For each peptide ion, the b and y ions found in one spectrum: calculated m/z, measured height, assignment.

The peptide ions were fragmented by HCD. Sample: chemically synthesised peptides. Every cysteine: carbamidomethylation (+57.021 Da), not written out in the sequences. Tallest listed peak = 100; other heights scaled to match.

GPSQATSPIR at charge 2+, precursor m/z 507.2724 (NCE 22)
1) 155.081/12 b2
2) 175.119/6 y1
3) 242.114/12 b3
4) 370.172/42 b4
5) 385.256/13 y3
6) 386.719/3 y7(2+)
7) 430.235/14 y8(2+)
8) 441.209/20 b5
9) 472.288/21 y4
10) 478.762/14 y9(2+)
11) 542.257/8 b6
12) 573.336/61 y5
13) 629.289/4 b7
14) 644.373/100 y6
15) 772.431/14 y7
16) 839.426/4 b9
17) 859.463/22 y8

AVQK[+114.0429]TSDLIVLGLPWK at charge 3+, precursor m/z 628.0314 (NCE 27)
1) 147.113/4 y1
2) 171.113/10 b2
3) 299.171/7 b3
4) 333.192/3 y2
5) 357.221/2 y6(2+)
6) 406.755/6 y7(2+)
7) 422.712/2 b7(2+)
8) 430.245/46 y3
9) 463.297/1 y8(2+)
10) 479.254/11 b8(2+)
11) 535.796/14 b9(2+)
12) 541.309/4 b4
13) 543.329/10 y4
14) 585.330/10 b10(2+)
15) 600.350/100 y5
16) 641.872/1 b11(2+)
17) 642.357/4 b5
18) 670.383/2 b12(2+)
19) 671.392/1 y12(2+)
20) 713.434/63 y6
21) 729.389/1 b6
22) 792.461/4 y13(2+)
23) 812.503/64 y7
24) 844.416/8 b7
25) 856.491/6 y14(2+)
26) 925.587/10 y8
27) 957.500/43 b8
28) 1038.671/1 y9
29) 1070.584/29 b9
30) 1169.652/12 b10
31) 1339.758/1 b12

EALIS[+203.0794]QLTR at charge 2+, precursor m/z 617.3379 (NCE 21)
1) 175.119/25 y1
2) 201.087/67 b2
3) 276.167/45 y2
4) 314.171/100 b3
5) 389.251/29 y3
6) 427.255/57 b4
7) 460.756/5 y6(2+)
8) 517.309/66 y4
9) 807.421/91 y5
10) 920.505/57 y6
11) 1033.589/19 y7

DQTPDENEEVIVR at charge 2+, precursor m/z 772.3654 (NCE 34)
1) 175.119/15 y1
2) 244.093/56 b2
3) 274.187/8 y2
4) 345.140/9 b3
5) 387.271/12 y3
6) 486.340/12 y4
7) 557.220/1 b5
8) 600.299/15 y10(2+)
9) 615.382/13 y5
10) 650.823/4 y11(2+)
11) 686.263/2 b6
12) 744.425/11 y6
13) 858.468/22 y7
14) 987.511/31 y8
15) 1102.537/29 y9
16) 1199.590/100 y10
17) 1300.638/11 y11

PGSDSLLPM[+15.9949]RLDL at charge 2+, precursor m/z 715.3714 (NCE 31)
1) 155.081/12 b2
2) 242.114/13 b3
3) 247.129/2 y2
4) 357.140/47 b4
5) 444.173/11 b5
6) 516.314/4 y4
7) 535.769/6 b10(2+)
8) 557.257/17 b6
9) 592.311/5 b11(2+)
10) 649.824/19 b12(2+)
11) 663.349/2 y5
12) 670.341/30 b7
13) 760.402/100 y6
14) 767.393/2 b8
15) 873.486/26 y7
16) 986.570/8 y8
17) 1073.602/12 y9
18) 1188.629/4 y10
19) 1275.661/6 y11
20) 1332.683/9 y12

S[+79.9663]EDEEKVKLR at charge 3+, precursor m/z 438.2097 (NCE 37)
1) 175.119/48 y1
2) 208.653/3 y3(2+)
3) 258.187/6 y4(2+)
4) 288.203/51 y2
5) 322.234/17 y5(2+)
6) 386.756/17 y6(2+)
7) 416.298/100 y3
8) 451.277/16 y7(2+)
9) 508.790/49 y8(2+)
10) 515.366/96 y4
11) 573.312/4 y9(2+)
12) 643.461/42 y5
13) 772.504/26 y6
14) 901.547/4 y7
15) 1016.573/1 y8

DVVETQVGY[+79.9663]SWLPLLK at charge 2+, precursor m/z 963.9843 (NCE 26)
1) 147.113/5 y1
2) 215.103/21 b2
3) 260.197/8 y2
4) 314.171/21 b3
5) 373.281/4 y3
6) 443.214/18 b4
7) 470.334/97 y4
8) 544.261/13 b5
9) 578.794/1 y9(2+)
10) 583.418/12 y5
11) 672.320/16 b6
12) 692.357/2 y11(2+)
13) 742.881/6 y12(2+)
14) 769.497/5 y6
15) 771.388/27 b7
16) 807.402/1 y13(2+)
17) 828.410/4 b8
18) 856.529/14 y7
19) 856.937/4 y14(2+)
20) 1071.439/5 b9
21) 1099.559/12 y8
22) 1156.580/100 y9
23) 1255.649/46 y10
24) 1383.707/5 y11
25) 1457.635/5 b12
26) 1484.755/18 y12
27) 1613.797/4 y13

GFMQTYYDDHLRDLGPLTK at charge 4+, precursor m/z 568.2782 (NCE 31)
1) 147.113/20 y1
2) 205.097/33 b2
3) 248.160/17 y2
4) 336.138/4 b3
5) 361.245/3 y3
6) 372.219/4 y7(2+)
7) 383.896/3 y10(3+)
8) 422.238/8 y11(3+)
9) 450.269/4 y8(2+)
10) 458.297/8 y4
11) 506.811/4 y9(2+)
12) 514.935/9 y13(3+)
13) 515.319/5 y5
14) 565.244/1 b5
15) 569.290/14 y14(3+)
16) 575.341/37 y10(2+)
17) 602.972/7 y15(3+)
18) 628.403/11 y6
19) 632.854/28 y11(2+)
20) 689.339/3 y17(3+)
21) 690.367/53 y12(2+)
22) 743.430/3 y7
23) 771.899/100 y13(2+)
24) 853.431/43 y14(2+)
25) 903.955/57 y15(2+)
26) 967.984/5 y16(2+)
27) 1012.615/3 y9
28) 1149.674/3 y10

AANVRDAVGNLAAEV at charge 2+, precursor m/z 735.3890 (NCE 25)
1) 118.086/2 y1
2) 143.081/9 b2
3) 247.129/27 y2
4) 257.124/4 b3
5) 318.166/25 y3
6) 356.193/9 b4
7) 389.203/14 y4
8) 484.749/33 b10(2+)
9) 502.287/6 y5
10) 512.294/5 b5
11) 541.291/100 b11(2+)
12) 576.810/97 b12(2+)
13) 612.328/52 b13(2+)
14) 616.330/1 y6
15) 627.321/9 b6
16) 673.352/7 y7
17) 676.849/36 b14(2+)
18) 698.358/13 b7
19) 772.420/3 y8
20) 797.426/47 b8
21) 854.448/8 b9
22) 968.491/27 b10
23) 1081.575/36 b11
24) 1114.585/3 y11
25) 1152.612/50 b12
26) 1223.649/43 b13
27) 1352.692/3 b14

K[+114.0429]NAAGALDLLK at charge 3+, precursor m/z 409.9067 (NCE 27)
1) 147.113/12 y1
2) 179.098/2 b2(2+)
3) 214.616/5 b3(2+)
4) 260.197/11 y2
5) 301.200/4 y5(2+)
6) 357.188/23 b2
7) 373.281/9 y3
8) 428.225/73 b3
9) 488.308/37 y4
10) 499.262/6 b4
11) 556.284/13 b5
12) 601.392/33 y5
13) 627.321/11 b6
14) 672.429/12 y6
15) 729.451/100 y7
16) 800.488/12 y8
17) 871.525/4 y9

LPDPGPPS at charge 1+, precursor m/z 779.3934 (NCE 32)
1) 203.103/10 y2
2) 211.144/4 b2
3) 300.155/100 y3
4) 326.171/7 b3
5) 357.177/17 y4
6) 423.224/5 b4
7) 454.230/99 y5
8) 480.245/14 b5
9) 569.257/10 y6
10) 577.298/5 b6
11) 666.309/15 y7

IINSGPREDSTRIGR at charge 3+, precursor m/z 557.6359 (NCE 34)
1) 175.119/6 y1
2) 227.175/14 b2
3) 232.140/4 y2
4) 251.166/1 y4(2+)
5) 301.690/2 y5(2+)
6) 341.218/3 b3
7) 345.206/100 y6(2+)
8) 402.720/15 y7(2+)
9) 467.241/2 y8(2+)
10) 593.818/2 y10(2+)
11) 622.329/6 y11(2+)
12) 663.842/4 b12(2+)
13) 665.845/8 y12(2+)
14) 689.405/4 y6
15) 722.866/44 y13(2+)
16) 748.894/3 b14(2+)
17) 779.408/22 y14(2+)
18) 867.468/3 b8
19) 982.495/23 b9